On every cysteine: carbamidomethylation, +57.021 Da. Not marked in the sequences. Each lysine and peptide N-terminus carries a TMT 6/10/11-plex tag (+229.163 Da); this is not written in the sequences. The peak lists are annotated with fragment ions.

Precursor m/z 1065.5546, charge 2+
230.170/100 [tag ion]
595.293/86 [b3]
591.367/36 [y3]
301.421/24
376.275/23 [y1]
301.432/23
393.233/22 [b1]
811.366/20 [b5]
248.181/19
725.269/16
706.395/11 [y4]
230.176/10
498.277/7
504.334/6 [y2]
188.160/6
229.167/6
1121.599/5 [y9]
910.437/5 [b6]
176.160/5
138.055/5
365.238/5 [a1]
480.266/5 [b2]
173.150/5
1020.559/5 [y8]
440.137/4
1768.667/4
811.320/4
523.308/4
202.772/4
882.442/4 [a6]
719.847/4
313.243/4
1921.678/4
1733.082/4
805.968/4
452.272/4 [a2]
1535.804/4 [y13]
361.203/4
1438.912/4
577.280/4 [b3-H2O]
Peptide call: YSN[Deamidated]SEVVTGSGLDSQK
How sure: 0.99
Modified residues: deamidation on N3
Calculated mass: 2129.0894 Da
Precursor mass error: +2.5 ppm
Explained intensity: 67%
Bond coverage: 11 of 15
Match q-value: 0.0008
Protein: Cytoplasmic FMR1-interacting protein 2 (Cyfip2, Q5SQX6)
Species: Mus musculus
Measured neutral mass: 2129.095 Da

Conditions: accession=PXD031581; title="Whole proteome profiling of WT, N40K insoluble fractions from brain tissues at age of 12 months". Organism: Mus musculus. Recorded for this sample: run type: fraction series; material: hippocampus; time: 12 months of age; extract: RIPA-insoluble fraction (8 M urea, 2% SDS); tmt mix: wild type and N40K transgenic; fraction: 32. Digest: trypsin. Mass spectrometer: Q Exactive HF. Fragmentation method: HCD.